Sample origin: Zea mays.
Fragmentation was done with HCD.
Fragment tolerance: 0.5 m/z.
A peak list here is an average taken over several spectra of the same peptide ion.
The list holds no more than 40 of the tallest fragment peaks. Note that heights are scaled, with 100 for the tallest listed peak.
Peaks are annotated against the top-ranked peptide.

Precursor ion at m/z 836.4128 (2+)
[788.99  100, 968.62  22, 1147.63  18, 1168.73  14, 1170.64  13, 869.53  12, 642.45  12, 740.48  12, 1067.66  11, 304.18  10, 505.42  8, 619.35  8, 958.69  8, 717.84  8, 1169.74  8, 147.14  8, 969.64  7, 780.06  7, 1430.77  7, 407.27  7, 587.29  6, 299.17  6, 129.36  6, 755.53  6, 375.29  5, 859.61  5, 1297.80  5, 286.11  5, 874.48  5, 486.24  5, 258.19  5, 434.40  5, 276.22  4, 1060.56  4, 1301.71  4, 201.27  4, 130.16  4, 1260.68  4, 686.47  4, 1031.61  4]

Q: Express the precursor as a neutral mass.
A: In daltons, 1670.811, from (m/z − 1.00728) × 2.

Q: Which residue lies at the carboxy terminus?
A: Lysine [K].

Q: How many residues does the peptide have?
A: Residues: 16.

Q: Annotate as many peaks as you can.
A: y1 = 147.14, y2-18 = 258.19, b3-18 = 286.11, b3 = 304.18, b4 = 375.29, y4 = 434.40, b5-18 = 486.24, y5 = 505.42, b6-18 = 587.29, y6 = 642.45, b7-18 = 686.47, y7 = 755.53, y8 = 869.53, y9 = 968.62, y9 iso1 = 969.64, y10 = 1067.66, y11 = 1168.73, y11 iso1 = 1169.74, y12 = 1297.80

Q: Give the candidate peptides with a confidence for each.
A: TSDAETVVNIHAASEK
Probability: 99%

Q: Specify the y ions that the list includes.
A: y1, y4, y5, y6, y7, y8, y9, y10, y11 and y12.